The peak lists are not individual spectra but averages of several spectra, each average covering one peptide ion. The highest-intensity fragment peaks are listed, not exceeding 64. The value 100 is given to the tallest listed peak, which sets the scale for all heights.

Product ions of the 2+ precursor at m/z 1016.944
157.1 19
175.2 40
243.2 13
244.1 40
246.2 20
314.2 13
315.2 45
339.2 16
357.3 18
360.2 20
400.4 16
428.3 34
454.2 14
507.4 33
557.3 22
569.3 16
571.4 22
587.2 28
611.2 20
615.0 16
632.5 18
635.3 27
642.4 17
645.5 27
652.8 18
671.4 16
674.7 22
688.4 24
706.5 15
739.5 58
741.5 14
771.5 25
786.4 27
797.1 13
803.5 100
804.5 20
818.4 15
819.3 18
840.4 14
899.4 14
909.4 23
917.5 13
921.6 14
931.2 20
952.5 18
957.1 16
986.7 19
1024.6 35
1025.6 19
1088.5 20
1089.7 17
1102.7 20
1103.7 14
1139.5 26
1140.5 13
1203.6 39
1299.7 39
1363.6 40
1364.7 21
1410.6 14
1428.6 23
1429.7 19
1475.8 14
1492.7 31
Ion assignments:
157.1: a2+ or y1-H2O+
175.2: y1+
246.2: y2+
339.2: b4-H2O+
357.3: b4+
360.2: y3+
400.4: a5+
428.3: b5+
507.4: y4+
635.3: y5+
642.4: a7+
688.4: y6-H2O+
706.5: y6+
786.4: y7-NH3+
803.5: y7+
804.5: y7+ isotope
899.4: y8-H2O+
917.5: y8+
1088.5: y10+
1089.7: y10+ isotope
1203.6: y11+
1363.6: y12+
1364.7: y12+ isotope
1492.7: y13+
Ranked matches:
#1 AIN(+0.98)GALEC(+57.02)N(+0.98)GNNPAQM(+15.99)NAR 90%
#2 AIN(+0.98)GALEC(+57.02)NGN(+0.98)NPAQM(+15.99)NAR 10%
Localization is not certain.
Mods: deamidation on N3, carbamidomethylation on C8, deamidation on N9 and oxidation on M16
Monoisotopic mass: 2031.8738 Da
Matched intensity: 43%
Cleavages seen: 14 of 18

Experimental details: Taxonomy: Zea mays. Frag. method: HCD. Fragment m/z values are accurate only to about 0.5.